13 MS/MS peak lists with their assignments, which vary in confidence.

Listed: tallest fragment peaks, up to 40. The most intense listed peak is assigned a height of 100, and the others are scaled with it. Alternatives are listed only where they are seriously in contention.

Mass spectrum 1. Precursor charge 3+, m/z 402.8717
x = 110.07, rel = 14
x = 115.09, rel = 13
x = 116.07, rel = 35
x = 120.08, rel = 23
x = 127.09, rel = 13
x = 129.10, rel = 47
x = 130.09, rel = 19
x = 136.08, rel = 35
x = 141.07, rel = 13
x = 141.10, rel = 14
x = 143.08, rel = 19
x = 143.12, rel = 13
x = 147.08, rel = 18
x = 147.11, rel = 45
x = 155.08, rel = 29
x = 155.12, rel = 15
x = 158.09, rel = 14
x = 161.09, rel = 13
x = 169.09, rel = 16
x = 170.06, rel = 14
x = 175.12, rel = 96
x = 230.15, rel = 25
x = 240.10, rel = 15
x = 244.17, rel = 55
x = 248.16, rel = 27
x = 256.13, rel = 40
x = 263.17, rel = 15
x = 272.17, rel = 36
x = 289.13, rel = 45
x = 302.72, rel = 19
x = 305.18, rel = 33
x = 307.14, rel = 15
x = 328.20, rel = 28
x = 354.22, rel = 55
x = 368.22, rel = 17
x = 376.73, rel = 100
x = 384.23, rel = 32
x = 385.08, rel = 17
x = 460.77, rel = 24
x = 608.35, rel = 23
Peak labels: 175.12 (y1), 328.20 (y5^2), 376.73 (y6^2), 158.09 (y1-NH3), 368.22 (y6-NH3^2), 460.77 (y8-H3PO4^2), 161.09 (a2)
Proposed peptides:
#1 STS[Phospho]VPPNLRR (80%)
#2 something unlisted (20%)

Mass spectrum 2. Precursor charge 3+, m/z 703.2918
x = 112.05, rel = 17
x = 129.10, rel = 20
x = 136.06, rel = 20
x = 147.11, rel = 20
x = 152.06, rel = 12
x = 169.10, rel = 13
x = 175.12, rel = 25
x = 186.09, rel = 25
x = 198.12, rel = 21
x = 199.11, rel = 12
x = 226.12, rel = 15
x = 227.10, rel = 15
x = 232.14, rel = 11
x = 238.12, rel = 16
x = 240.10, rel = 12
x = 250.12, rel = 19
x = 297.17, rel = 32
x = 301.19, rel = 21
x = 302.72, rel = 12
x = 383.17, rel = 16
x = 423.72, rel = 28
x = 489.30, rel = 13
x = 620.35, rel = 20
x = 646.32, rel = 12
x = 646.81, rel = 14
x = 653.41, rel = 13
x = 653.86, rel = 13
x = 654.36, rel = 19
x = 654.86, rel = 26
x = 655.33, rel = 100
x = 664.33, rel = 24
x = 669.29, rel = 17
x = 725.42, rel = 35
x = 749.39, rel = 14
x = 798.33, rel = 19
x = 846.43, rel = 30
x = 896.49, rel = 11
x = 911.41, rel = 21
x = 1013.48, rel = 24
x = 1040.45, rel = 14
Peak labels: 147.11 (y1), 489.30 (y4), 620.35 (y5), 749.39 (y6), 846.43 (y7), 423.72 (y7^2), 186.09 (b2), 129.10 (y1-H2O), 383.17 (b4-H3PO4)
Proposed peptides:
#1 ANNT[Phospho]IT[Phospho]PSSSEPEMTQIK (20%)
#2 ANNTIT[Phospho]PSSS[Phospho]EPEMTQIK (15%)
#3 ANNTIT[Phospho]PSS[Phospho]SEPEMTQIK (15%)
#4 ANNTIT[Phospho]PS[Phospho]SSEPEMTQIK (15%)
#5 something unlisted (35%)
The peaks do not settle the modification site.

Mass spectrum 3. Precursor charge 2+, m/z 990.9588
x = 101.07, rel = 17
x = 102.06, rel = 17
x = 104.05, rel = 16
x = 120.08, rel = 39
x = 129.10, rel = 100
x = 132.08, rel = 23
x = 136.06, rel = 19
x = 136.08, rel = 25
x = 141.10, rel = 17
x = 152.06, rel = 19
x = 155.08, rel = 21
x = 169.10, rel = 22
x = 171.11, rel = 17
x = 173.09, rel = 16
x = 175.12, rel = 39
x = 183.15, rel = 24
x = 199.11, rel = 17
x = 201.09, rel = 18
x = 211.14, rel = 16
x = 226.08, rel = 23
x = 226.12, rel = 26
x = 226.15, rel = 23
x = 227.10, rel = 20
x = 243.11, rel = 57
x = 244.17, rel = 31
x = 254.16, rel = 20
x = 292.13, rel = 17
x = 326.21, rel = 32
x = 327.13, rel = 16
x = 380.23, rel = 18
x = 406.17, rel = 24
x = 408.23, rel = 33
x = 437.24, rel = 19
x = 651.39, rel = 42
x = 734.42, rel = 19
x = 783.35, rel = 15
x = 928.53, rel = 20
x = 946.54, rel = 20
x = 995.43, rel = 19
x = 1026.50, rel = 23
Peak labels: 244.17 (y2), 651.39 (y7), 1026.50 (y10), 243.11 (b2), 406.17 (b3), 129.10 (y1-H2O), 226.15 (y2-H2O), 326.21 (y3-NH3), 734.42 (y8-H3PO4), 928.53 (y10-H3PO4), 226.08 (b2-NH3), 408.23 (int PGPGV), 101.07 (immonium Q), 120.08 (immonium F), 136.08 (immonium Y)
Proposed peptides:
#1 NQYTFDSVPPT[Phospho]PGPGVPK (50%)
#2 NQYTFDS[Phospho]VPPTPGPGVPK (35%)
#3 NQYT[Phospho]FDSVPPTPGPGVPK (5%)
The peaks do not settle the modification site.
Protein's organism: Neurospora crassa

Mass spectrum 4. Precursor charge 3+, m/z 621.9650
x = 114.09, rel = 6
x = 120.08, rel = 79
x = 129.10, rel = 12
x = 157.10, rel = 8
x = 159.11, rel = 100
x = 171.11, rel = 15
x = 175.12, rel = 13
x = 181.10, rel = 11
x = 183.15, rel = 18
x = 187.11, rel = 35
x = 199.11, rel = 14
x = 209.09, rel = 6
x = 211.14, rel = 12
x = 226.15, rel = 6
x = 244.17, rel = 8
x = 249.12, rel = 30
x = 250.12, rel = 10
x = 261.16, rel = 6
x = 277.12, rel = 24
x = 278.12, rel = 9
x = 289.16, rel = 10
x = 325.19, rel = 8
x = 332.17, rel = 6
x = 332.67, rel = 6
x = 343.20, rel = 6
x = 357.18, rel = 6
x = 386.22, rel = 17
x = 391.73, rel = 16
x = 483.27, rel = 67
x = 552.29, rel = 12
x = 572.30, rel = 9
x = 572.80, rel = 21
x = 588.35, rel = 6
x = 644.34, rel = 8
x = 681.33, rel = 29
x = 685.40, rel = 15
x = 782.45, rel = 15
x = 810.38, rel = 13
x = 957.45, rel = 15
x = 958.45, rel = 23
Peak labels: 261.16 (y3), 644.34 (y7), 157.10 (b2), 187.11 (y2-NH3), 357.18 (y8-H3PO4^2), 129.10 (a2)
Proposed peptides:
#1 VGVPTPINSSTS[Phospho]PTANGGK (50%)
#2 something unlisted (50%)

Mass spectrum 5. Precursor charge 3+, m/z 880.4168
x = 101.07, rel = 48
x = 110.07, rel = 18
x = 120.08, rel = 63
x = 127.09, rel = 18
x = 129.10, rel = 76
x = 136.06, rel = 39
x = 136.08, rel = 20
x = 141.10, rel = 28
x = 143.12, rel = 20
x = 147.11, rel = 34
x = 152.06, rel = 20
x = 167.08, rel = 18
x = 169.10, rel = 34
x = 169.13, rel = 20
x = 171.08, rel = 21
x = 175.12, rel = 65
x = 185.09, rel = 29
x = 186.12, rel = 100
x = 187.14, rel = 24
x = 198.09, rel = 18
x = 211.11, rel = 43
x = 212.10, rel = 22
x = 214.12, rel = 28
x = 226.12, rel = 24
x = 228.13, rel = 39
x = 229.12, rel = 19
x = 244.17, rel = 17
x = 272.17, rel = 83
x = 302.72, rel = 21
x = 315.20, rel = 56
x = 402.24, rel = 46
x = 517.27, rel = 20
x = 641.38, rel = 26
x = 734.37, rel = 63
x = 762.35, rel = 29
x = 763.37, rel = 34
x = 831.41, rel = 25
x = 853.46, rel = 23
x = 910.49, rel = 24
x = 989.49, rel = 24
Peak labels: 147.11 (y1), 315.20 (y3), 402.24 (y4), 517.27 (y5), 762.35 (y7), 229.12 (b2), 129.10 (y1-H2O), 211.11 (b2-H2O), 101.07 (immonium Q)
Proposed peptides:
#1 [Acetyl]-SVQTS[Phospho]PSKQVTSGIQNLNMDSPAK (55%)
#2 [Acetyl]-SVQTSPS[Phospho]KQVTSGIQNLNMDSPAK (10%)
#3 [Acetyl]-SVQTSPSKQVTS[Phospho]GIQNLNMDSPAK (10%)
#4 [Acetyl]-SVQTSPSKQVT[Phospho]SGIQNLNMDSPAK (5%)
#5 something unlisted (20%)
The peaks do not settle the modification site.

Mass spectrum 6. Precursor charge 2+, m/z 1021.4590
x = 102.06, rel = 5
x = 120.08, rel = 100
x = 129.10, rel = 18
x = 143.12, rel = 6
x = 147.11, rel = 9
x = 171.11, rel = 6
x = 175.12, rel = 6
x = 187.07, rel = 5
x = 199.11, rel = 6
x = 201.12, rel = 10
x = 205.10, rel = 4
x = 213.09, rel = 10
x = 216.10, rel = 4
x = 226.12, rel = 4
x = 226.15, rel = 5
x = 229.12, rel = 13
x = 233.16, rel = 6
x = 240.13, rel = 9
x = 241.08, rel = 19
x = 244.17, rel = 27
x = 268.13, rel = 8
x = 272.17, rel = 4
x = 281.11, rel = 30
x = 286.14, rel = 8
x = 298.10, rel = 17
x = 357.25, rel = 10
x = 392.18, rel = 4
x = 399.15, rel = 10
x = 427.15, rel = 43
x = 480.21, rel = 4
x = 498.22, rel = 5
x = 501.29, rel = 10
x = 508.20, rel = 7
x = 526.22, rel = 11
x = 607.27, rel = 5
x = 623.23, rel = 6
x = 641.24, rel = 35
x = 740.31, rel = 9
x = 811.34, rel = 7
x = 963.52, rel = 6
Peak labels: 147.11 (y1), 501.29 (y4), 199.11 (b2), 286.14 (b3), 129.10 (y1-H2O), 201.12 (y2-NH3), 268.13 (b3-H2O), 171.11 (a2), 120.08 (immonium F)
Proposed peptides:
#1 TPSIQS[Phospho]PQMDTGAFPWAK (50%)
#2 TPSIQSPQMDT[Phospho]GAFPWAK (10%)
#3 something unlisted (40%)
The peaks do not settle the modification site.

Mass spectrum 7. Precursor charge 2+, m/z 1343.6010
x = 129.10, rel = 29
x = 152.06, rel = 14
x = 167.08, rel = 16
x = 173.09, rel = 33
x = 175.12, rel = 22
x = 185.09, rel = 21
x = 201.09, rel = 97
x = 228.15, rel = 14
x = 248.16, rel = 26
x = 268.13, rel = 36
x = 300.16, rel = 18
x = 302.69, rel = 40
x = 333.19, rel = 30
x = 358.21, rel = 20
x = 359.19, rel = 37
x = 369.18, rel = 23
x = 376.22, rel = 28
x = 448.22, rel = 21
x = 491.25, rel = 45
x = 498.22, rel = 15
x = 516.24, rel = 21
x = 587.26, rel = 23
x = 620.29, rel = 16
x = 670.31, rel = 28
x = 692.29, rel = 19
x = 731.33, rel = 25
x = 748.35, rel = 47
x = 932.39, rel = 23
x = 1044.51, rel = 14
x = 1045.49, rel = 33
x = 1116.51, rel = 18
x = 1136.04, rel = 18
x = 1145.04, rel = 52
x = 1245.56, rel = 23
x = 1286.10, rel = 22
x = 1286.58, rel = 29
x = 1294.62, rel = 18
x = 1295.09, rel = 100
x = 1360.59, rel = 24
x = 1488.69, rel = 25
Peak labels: 248.16 (y2), 376.22 (y3), 491.25 (y4), 620.29 (y5), 748.35 (y6), 201.09 (b2), 300.16 (b3), 129.10 (y1-H2O), 358.21 (y3-H2O), 359.19 (y3-NH3), 731.33 (y6-NH3), 932.39 (y8-H3PO4), 1045.49 (y9-H3PO4), 1116.51 (y10-H3PO4), 1245.56 (y11-H3PO4), 1360.59 (y12-H3PO4), 1488.69 (y13-H3PO4), 1145.04 (y21-H3PO4^2), 173.09 (a2), 1294.62 (parent-H3PO4^2), 167.08 (int PS-H2O), 185.09 (int PS)
Proposed peptides:
#1 AEVPSTTEATLKDEALS[Phospho]DQEDQTK (99%)
Protein's organism: Neurospora crassa

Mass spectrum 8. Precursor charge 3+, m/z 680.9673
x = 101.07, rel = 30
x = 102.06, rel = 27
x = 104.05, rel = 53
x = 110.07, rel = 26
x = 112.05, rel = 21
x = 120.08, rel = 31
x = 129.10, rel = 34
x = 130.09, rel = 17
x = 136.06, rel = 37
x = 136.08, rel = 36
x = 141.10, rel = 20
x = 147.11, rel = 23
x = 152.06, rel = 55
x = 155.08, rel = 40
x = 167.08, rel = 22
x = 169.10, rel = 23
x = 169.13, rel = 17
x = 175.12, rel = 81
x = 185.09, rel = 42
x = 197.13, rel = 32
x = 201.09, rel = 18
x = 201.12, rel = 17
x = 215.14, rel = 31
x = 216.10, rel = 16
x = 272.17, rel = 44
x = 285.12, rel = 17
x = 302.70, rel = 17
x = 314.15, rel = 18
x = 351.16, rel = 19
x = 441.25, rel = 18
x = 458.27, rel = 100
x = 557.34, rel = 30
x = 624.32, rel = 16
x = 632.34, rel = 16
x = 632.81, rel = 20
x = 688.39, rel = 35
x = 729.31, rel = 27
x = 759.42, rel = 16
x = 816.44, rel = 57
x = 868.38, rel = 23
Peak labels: 175.12 (y1), 458.27 (y4), 557.34 (y5), 688.39 (y6), 759.42 (y7), 816.44 (y8), 441.25 (y4-NH3), 155.08 (b2-H3PO4), 868.38 (b9-H3PO4), 167.08 (int PS-H2O), 169.13 (int VP-CO), 185.09 (int PS), 197.13 (int VP), 101.07 (immonium Q), 104.05 (immonium M), 136.08 (immonium Y)
Proposed peptides:
#1 AT[Phospho]PPPSYDGMQGAMVPVSR (70%)
#2 ATPPPS[Phospho]YDGMQGAMVPVSR (15%)
#3 something unlisted (15%)
The peaks do not settle the modification site.
Protein's organism: Neurospora crassa

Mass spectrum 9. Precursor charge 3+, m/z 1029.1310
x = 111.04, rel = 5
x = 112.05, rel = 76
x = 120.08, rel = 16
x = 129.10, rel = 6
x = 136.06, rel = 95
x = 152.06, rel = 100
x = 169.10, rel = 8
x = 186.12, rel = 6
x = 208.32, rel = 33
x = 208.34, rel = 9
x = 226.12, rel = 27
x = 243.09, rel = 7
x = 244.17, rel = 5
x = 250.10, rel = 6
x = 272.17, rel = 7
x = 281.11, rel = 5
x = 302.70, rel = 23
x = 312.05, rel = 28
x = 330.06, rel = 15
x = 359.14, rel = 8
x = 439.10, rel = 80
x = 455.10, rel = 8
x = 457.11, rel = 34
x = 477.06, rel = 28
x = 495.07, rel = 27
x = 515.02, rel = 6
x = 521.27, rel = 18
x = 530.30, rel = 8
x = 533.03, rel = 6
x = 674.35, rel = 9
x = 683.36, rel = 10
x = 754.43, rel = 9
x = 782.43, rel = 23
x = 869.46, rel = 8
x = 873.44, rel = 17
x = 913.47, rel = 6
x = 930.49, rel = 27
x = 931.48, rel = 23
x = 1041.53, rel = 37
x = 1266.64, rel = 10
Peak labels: 530.30 (y6), 674.35 (y8), 873.44 (y10), 1041.53 (y12), 521.27 (y12^2), 1266.64 (y14), 683.36 (b7), 782.43 (b8), 869.46 (b9), 129.10 (y1-H2O), 754.43 (a8)
Proposed peptides:
#1 RGQQAAAVSAS[Phospho]ASASGSAT[Phospho]PQPAAQGSGPTGAK (20%)
#2 RGQQAAAVSASAS[Phospho]ASGSAT[Phospho]PQPAAQGSGPTGAK (15%)
#3 RGQQAAAVSASASAS[Phospho]GSAT[Phospho]PQPAAQGSGPTGAK (10%)
#4 RGQQAAAVSASASASGS[Phospho]AT[Phospho]PQPAAQGSGPTGAK (10%)
#5 something unlisted (45%)
The peaks do not settle the modification site.

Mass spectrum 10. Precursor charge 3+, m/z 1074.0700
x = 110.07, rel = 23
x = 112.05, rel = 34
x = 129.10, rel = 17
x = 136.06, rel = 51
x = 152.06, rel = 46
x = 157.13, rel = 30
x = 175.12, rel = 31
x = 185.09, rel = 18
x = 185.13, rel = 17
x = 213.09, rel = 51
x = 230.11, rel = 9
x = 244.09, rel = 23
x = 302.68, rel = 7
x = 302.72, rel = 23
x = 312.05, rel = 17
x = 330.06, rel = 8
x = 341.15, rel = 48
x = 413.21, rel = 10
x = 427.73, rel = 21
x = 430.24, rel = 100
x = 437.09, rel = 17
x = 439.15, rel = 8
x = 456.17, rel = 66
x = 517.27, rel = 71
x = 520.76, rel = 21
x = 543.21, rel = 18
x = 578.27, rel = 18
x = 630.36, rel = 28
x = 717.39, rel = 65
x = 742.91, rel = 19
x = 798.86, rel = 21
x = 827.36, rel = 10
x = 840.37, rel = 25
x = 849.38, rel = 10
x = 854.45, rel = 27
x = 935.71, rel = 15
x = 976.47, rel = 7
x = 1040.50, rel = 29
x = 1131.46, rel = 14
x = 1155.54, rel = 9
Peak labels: 175.12 (y1), 430.24 (y4), 517.27 (y5), 630.36 (y6), 717.39 (y7), 854.45 (y8), 427.73 (y8^2), 520.76 (y10^2), 1155.54 (y11), 578.27 (y11^2), 185.13 (b2), 413.21 (y4-NH3), 798.86 (y15-H3PO4^2), 849.38 (y16-H3PO4^2), 157.13 (a2), 185.09 (int SP), 213.09 (int PD), 244.09 (int DQ), 341.15 (int PDQ), 456.17 (int PDQD), 110.07 (immonium H)
Proposed peptides:
#1 IAPDQDS[Phospho]TSADEDTS[Phospho]ENEDGEHSLSPGTR (35%)
#2 IAPDQDSTS[Phospho]ADEDTS[Phospho]ENEDGEHSLSPGTR (25%)
#3 IAPDQDST[Phospho]SADEDTS[Phospho]ENEDGEHSLSPGTR (15%)
#4 IAPDQDS[Phospho]TSADEDT[Phospho]SENEDGEHSLSPGTR (5%)
#5 something unlisted (20%)
The peaks do not settle the modification site.

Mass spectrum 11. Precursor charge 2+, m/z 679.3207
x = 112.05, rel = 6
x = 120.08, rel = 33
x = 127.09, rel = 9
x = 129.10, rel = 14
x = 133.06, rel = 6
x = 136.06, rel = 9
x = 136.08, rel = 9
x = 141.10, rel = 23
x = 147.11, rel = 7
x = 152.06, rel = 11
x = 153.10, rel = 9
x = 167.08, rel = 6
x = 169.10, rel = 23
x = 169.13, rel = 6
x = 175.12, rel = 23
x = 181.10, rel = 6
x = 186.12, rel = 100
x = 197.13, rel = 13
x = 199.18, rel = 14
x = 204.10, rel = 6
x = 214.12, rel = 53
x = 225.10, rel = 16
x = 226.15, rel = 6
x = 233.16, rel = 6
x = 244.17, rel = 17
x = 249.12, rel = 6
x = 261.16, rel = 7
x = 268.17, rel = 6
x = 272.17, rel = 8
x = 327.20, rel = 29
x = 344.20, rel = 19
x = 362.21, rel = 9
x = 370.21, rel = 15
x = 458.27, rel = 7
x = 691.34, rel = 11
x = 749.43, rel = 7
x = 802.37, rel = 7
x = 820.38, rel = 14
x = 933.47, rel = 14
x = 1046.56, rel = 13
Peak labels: 147.11 (y1), 244.17 (y2), 214.12 (b2), 327.20 (b3), 129.10 (y1-H2O), 226.15 (y2-H2O), 370.21 (y4-H3PO4), 691.34 (y7-H3PO4), 820.38 (y8-H3PO4), 933.47 (y9-H3PO4), 1046.56 (y10-H3PO4), 186.12 (a2), 120.08 (immonium F)
Proposed peptides:
#1 NVLIESSFGS[Phospho]PK (90%)
#2 NVLIES[Phospho]SFGSPK (5%)
The peaks do not settle the modification site.
Protein's organism: Neurospora crassa

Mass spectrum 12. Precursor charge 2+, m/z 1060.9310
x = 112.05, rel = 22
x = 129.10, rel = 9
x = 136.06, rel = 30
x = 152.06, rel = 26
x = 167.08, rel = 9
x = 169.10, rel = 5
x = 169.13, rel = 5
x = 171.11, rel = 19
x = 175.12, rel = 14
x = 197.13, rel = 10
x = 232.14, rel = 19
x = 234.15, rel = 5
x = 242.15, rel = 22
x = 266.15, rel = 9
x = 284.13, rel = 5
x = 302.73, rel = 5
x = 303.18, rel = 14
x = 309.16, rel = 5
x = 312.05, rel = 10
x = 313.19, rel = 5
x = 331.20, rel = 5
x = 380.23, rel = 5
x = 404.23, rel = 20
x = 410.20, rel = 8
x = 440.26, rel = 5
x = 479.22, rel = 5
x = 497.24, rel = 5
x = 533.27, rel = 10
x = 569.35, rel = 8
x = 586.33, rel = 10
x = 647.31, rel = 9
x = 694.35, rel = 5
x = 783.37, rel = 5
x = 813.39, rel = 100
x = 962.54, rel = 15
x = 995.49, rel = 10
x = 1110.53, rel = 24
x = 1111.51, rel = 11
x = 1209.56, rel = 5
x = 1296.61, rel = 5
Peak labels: 175.12 (y1), 232.14 (y2), 303.18 (y3), 404.23 (y4), 533.27 (y5), 647.31 (y6), 171.11 (b2), 242.15 (b3), 313.19 (b4), 813.39 (y8-H3PO4), 410.20 (b5-NH3), 497.24 (b6-NH3)
Proposed peptides:
#1 LGAANSDS[Phospho]VDSLPS[Phospho]NETAGR (55%)
#2 LGAANSDSVDS[Phospho]LPS[Phospho]NETAGR (30%)
#3 LGAANS[Phospho]DSVDSLPS[Phospho]NETAGR (10%)
The peaks do not settle the modification site.
Protein's organism: Neurospora crassa

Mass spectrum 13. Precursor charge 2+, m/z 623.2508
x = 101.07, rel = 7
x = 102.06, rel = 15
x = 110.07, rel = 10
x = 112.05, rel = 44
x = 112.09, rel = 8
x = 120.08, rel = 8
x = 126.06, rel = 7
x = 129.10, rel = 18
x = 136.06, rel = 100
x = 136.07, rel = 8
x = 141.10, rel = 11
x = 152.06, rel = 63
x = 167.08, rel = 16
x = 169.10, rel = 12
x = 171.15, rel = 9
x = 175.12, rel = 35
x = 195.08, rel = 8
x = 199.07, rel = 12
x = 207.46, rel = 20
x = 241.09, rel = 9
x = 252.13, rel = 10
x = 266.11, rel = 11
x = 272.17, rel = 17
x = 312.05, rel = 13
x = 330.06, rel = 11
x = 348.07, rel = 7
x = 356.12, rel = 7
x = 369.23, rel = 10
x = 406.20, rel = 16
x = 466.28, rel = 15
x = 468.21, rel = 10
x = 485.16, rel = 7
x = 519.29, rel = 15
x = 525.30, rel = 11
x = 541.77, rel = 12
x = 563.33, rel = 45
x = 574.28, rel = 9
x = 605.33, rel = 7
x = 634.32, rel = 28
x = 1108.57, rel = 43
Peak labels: 175.12 (y1), 406.20 (y4), 519.29 (y5), 634.32 (y6), 199.07 (b2-H2O), 102.06 (a1), 112.09 (immonium R-NH3)
Proposed peptides:
#1 ESES[Phospho]VDISGSR (65%)
#2 ES[Phospho]ESVDISGSR (25%)
The peaks do not settle the modification site.
Protein's organism: Neurospora crassa

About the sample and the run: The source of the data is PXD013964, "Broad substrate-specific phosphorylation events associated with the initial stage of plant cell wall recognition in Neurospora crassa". The origin of the sample is Neurospora crassa. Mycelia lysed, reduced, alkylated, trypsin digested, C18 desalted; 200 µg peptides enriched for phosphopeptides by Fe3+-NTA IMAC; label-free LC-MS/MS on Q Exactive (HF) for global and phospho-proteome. The sample was digested using trypsin.